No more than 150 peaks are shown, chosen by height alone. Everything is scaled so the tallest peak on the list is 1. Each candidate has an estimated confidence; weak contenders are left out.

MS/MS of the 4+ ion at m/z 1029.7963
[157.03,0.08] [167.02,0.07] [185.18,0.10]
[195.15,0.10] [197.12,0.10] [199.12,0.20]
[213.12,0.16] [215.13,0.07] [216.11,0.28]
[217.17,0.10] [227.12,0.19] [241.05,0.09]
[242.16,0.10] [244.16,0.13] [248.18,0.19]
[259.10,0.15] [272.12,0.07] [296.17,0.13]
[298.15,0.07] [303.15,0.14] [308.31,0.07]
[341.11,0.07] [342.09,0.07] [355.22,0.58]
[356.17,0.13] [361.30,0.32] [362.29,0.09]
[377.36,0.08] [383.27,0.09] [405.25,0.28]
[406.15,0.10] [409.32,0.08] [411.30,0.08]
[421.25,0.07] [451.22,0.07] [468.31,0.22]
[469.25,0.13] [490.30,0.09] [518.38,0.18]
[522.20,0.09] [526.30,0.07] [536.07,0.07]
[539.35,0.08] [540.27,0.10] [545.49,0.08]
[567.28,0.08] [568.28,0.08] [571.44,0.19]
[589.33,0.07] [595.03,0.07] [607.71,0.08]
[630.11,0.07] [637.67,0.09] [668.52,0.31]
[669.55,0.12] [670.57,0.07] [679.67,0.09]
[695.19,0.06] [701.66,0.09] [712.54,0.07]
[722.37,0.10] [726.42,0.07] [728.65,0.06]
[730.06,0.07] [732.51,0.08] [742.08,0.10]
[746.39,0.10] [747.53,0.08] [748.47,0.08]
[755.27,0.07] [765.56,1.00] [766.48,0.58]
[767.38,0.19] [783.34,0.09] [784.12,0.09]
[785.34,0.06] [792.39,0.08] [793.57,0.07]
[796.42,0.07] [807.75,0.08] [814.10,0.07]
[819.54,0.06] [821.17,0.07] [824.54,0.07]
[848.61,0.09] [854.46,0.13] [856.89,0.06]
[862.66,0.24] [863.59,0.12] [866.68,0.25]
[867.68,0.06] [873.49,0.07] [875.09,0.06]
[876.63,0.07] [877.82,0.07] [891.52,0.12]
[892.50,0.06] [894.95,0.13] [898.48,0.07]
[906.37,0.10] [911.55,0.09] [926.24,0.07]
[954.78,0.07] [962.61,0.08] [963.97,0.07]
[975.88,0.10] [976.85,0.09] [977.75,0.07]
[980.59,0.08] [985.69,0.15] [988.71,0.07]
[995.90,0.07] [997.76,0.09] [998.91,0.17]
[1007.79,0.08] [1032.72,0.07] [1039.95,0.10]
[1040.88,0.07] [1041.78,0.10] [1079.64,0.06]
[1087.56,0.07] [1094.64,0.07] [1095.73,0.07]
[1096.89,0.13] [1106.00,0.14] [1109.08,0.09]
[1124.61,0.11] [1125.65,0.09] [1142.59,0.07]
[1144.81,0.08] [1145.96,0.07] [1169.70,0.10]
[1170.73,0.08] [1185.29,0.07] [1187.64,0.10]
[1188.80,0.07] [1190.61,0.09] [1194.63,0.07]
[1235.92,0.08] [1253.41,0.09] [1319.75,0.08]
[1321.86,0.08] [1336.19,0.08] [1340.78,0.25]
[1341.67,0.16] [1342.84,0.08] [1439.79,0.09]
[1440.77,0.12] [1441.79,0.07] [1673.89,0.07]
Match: SQSPSPPPLPEDLEKAPVVLQPEQIVSEEETPPPLLTK
Match confidence: fairly high
Other contenders: -
Molecular formula: C185H299N43O62
Error: -0.1 ppm
Share of listed intensity explained: 31%
Cleavages seen: 15 of 37
Source protein: Apoptotic chromatin condensation inducer in the nucleus (Acin1, Q9JIX8)
Position in protein: 387-424
Neutral mass: 4115.156 Da
Residues the ladder does not order: S1-Q2, P4-L9, P10-E14, K15-A16, P17-L20, Q21-I25, S27-E28, P34-L35, T37-K38
Peaks accounted for: 199.12 = b2-NH3 | 216.11 = b2 | 248.18 = y2 | 303.15 = b3 | 361.30 = y3 | 362.29 = y3 iso1 | 383.27 = y7^2+ or b4-NH3 | 567.28 = b6-NH3 | 571.44 = y5 | 668.52 = y6 | 669.55 = y6 iso1 | 765.56 = y7 | 766.48 = y7 iso1 | 848.61 = y8-H2O | 866.68 = y8 | 867.68 = y8 iso1 | 873.49 = b9-H2O | 891.52 = b9 | 892.50 = b9 iso1 | 1041.78 = b20^2+ | 1124.61 = y10 | 1125.65 = y10 iso1 | 1321.86 = y24^2+ | 1340.78 = y12 | 1341.67 = y12 iso1 | 1439.79 = y13 | 1673.89 = b16

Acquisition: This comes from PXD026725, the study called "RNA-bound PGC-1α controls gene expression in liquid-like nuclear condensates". The material is from Mus musculus. Enzyme used for proteolysis: trypsin. Low-resolution MS/MS; allow 0.5 m/z on fragment masses.